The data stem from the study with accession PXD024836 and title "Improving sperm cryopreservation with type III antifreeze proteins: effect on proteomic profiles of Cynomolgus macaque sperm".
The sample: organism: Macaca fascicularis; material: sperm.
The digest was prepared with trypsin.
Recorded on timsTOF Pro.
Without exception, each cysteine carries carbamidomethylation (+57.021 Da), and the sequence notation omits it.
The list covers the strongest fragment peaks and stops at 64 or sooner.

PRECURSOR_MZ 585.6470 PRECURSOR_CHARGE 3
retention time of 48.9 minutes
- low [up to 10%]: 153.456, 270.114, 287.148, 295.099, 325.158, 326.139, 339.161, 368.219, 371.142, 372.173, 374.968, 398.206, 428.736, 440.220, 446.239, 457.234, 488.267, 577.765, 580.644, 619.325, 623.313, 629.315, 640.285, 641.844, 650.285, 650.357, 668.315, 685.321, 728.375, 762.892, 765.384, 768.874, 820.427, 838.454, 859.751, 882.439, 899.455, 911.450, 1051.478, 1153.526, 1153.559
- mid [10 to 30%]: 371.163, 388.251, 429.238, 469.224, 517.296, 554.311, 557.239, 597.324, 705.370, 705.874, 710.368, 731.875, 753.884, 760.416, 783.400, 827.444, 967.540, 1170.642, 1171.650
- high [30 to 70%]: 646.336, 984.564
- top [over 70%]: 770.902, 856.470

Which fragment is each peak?
388.251,y3 +LQK
517.296,y4 +E
646.336,y5 +E
856.470,y7 +PI
428.736,y7(2+)
984.564,y8 +K
1170.642,y9 +W
770.902,y12(2+) +NQQ
827.444,y13(2+) +I
457.234,b4
838.454,y7-H2O
967.540,y8-NH3
705.370,y11-NH3(2+)
882.439,b7-NH3
731.875,b12-H2O(2+)
429.238,a4
371.163,NQQ internal
372.173,IEE internal
469.224,PIEE internal
557.239,NQQW internal
710.368,PIEELQ internal
705.874,y11-NH3(2+)+i
1171.650,y9+i

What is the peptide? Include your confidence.
TINQQWKPIEELQK
Estimated confidence: secure

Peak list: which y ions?
y3, y4, y5, y7, y8, y9, y12 and y13.

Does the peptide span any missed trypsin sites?
Zero.